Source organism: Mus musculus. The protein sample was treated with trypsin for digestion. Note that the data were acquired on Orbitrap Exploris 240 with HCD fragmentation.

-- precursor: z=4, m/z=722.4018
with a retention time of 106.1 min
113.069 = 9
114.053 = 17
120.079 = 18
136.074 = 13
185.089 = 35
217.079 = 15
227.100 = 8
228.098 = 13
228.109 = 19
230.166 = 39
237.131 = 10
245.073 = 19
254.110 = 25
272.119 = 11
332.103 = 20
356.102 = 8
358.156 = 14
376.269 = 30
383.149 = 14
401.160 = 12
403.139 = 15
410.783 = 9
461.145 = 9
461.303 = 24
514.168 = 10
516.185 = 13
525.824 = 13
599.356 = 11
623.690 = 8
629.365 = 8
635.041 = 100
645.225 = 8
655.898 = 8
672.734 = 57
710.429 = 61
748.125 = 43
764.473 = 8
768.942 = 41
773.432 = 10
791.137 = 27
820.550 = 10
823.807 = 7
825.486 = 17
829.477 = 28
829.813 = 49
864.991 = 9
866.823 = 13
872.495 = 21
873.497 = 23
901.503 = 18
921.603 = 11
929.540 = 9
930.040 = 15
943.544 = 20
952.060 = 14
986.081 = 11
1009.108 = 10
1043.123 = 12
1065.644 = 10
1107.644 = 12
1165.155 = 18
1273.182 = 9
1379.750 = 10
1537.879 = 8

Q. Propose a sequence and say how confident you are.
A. [Acetyl]-AASEDELLLPRLPELFETSK[TMT6plex]K[TMT6plex]
Probability: 0.99

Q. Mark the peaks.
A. 376.269 (y1 +K[TMT6plex]), 820.550 (y3 +SK[TMT6plex]), 410.783 (y3^2+), 921.603 (y4 +T), 461.303 (y4^2+), 525.824 (y5^2+ +E), 599.356 (y6^2+ +F), 655.898 (y7^2+ +L), 768.942 (y9^2+ +PE), 825.486 (y10^2+ +L), 952.060 (y12^2+ +PR), 635.041 (y12^3+), 672.734 (y13^3+ +L), 710.429 (y14^3+ +L), 748.125 (y15^3+ +L), 791.137 (y16^3+ +E), 829.477 (y17^3+ +D), 872.495 (y18^3+ +E), 901.503 (y19^3+ +S), 114.053 (b1 +[Acetyl]-A), 185.089 (b2 +A), 272.119 (b3 +S), 401.160 (b4 +E), 516.185 (b5 +D), 645.225 (b6 +E), 943.544 (y12-NH3^2+), 254.110 (b3-H2O), 383.149 (b4-H2O), 217.079 (internal-SE), 227.100 (internal-PE), 245.073 (internal-ED), 332.103 (internal-SED), 358.156 (internal-DEL), 403.139 (internal-ASED), 461.145 (internal-SEDE), 120.079 (imm. F), 230.166 (whole tag), 829.813 (y17^3+ iso1)

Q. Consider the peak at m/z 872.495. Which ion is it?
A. It is y18^3+ at m/z 872.495: the last 18 residues (EDELLLPRLPELFETSKK), charge 3+.

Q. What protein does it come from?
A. Immunoglobulin-binding protein 1 (Igbp1, Q61249), residues 2 to 22.